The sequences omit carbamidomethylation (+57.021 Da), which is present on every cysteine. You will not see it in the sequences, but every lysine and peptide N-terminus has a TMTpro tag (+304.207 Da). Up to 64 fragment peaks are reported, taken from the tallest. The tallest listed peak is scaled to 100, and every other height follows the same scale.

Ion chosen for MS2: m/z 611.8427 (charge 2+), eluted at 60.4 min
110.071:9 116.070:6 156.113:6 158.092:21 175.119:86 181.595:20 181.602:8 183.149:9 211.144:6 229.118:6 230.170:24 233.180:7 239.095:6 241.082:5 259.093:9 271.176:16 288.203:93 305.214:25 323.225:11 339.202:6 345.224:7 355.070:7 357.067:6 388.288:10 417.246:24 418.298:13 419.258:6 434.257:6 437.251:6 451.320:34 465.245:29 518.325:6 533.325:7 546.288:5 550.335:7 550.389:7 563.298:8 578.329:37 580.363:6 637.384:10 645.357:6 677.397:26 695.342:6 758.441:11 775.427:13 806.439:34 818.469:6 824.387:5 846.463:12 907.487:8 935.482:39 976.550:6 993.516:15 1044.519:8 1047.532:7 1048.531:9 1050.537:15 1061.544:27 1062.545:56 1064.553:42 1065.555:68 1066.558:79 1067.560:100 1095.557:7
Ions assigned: 175.119 y1 +R | 288.203 y2 +L | 417.246 y3 +E | 546.288 y4 +E | 645.357 y5 +V | 758.441 y6 +L | 465.245 b1 +C | 578.329 b2 +L | 677.397 b3 +V | 806.439 b4 +E | 935.482 b5 +E | 158.092 y1-NH3 | 271.176 y2-NH3 | 437.251 a1 | 550.335 a2 | 907.487 a5 | 305.214 intact tag
Best candidate: CLVEELR
Estimated probability: 0.99
Modifications: only the fixed ones; Formula: C46[13C]7H92N12[15N]2O16S; Monoisotopic mass: 1221.6712 Da; Order taken from the database: none

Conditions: The sample was sourced from Mus musculus. Recorded for this sample: material: liver; mixed channels: liver from 8 mouse strains (129S1/SvImJ, A/J, C57BL/6J, CAST/EiJ, NOD/ShiLtJ, NZO/HlLtJ, PWK/PhJ, WSB/EiJ). enzyme=trypsin. These are HCD spectra acquired on Orbitrap Eclipse.